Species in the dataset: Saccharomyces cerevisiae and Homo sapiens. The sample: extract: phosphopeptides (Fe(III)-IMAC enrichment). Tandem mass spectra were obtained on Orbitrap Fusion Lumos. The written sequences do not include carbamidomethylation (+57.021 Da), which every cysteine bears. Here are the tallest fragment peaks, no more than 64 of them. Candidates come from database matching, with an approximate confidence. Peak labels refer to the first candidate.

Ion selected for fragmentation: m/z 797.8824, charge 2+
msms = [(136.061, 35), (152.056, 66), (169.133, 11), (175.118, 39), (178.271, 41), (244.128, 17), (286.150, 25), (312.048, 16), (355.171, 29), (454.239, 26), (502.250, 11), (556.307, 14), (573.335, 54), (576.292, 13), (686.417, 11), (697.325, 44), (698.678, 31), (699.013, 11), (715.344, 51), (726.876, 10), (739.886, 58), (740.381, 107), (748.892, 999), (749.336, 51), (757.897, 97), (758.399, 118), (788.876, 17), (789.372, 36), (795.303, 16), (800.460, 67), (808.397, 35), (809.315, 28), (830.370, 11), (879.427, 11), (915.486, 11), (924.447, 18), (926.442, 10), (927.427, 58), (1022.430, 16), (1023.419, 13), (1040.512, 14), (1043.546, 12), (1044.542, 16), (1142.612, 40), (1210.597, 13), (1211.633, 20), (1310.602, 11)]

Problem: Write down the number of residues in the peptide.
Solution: 13 residues long.

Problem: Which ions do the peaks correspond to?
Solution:
* 175.118 = y1 +R
* 573.335 = y5
* 686.417 = y6 +L
* 800.460 = y7 +N
* 915.486 = y8 +D
* 1043.546 = y9 +Q
* 1142.612 = y10 +V
* 286.150 = b2 +RE
* 795.303 = b6
* 1022.430 = b8 +NL
* 556.307 = y5-NH3
* 1211.633 = y11-H3PO4
* 355.171 = b3-H3PO4
* 454.239 = b4-H3PO4
* 697.325 = b6-H3PO4
* 924.447 = b8-H3PO4
* 748.892 = parent-H3PO4++
* 788.876 = parent-H2O++
* 789.372 = parent-NH3++
* 1023.419 = b8 13C

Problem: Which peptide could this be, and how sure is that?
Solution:
1) RES(ph)VQDNLPSTIR 99%